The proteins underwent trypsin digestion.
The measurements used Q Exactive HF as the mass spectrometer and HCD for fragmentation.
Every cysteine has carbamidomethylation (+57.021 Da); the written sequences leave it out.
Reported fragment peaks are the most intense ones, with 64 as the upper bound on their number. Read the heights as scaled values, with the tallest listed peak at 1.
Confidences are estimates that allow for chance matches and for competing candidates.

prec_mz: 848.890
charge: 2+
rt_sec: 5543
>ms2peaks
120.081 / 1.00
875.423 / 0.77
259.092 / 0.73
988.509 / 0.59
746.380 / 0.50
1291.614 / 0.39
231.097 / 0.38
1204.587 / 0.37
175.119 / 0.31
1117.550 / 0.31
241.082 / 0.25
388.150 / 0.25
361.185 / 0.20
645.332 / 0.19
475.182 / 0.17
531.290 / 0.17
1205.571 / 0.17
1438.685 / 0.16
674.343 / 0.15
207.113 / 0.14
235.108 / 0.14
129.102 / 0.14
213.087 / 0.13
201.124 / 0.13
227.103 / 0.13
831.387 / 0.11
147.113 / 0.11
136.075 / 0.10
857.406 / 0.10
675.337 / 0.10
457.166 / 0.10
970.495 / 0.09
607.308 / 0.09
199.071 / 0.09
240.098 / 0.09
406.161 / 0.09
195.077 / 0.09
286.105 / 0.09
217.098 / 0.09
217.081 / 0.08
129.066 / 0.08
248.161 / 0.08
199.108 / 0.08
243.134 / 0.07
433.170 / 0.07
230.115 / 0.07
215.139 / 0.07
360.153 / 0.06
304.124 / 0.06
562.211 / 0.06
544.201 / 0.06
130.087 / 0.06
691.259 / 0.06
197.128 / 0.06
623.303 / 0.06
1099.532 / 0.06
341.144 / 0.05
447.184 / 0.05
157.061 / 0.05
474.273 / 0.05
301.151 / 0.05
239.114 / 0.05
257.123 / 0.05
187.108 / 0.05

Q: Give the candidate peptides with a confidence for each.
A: EEFSSEIETNGLGER (confidence 0.99)

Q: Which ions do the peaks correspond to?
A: F immonium = 120.08 | y1 = 175.12 | int SE-H2O = 199.07 | int FS-CO = 207.11 | int EI-CO = 215.14 | int SE = 217.08 | int FS-H2O = 217.10 | a2 = 231.10 | int FS = 235.11 | b2-H2O = 241.08 | int EI = 243.13 | b2 = 259.09 | y3 = 361.19 | b3-H2O = 388.15 | b3 = 406.16 | y4 = 474.27 | b4-H2O = 475.18 | y5 = 531.29 | b5-H2O = 562.21 | y6 = 645.33 | b6-H2O = 691.26 | y7 = 746.38 | y8-H2O = 857.41 | y8 = 875.42 | y9-H2O = 970.50 | y9 = 988.51 | y10-H2O = 1099.53 | y10 = 1117.55 | y11 = 1204.59 | y12 = 1291.61 | y13 = 1438.69

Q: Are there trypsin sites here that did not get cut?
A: No missed sites.

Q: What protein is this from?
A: Protein disulfide-isomerase (pdi-3, G5ED07, Caenorhabditis elegans), residues 294 to 308.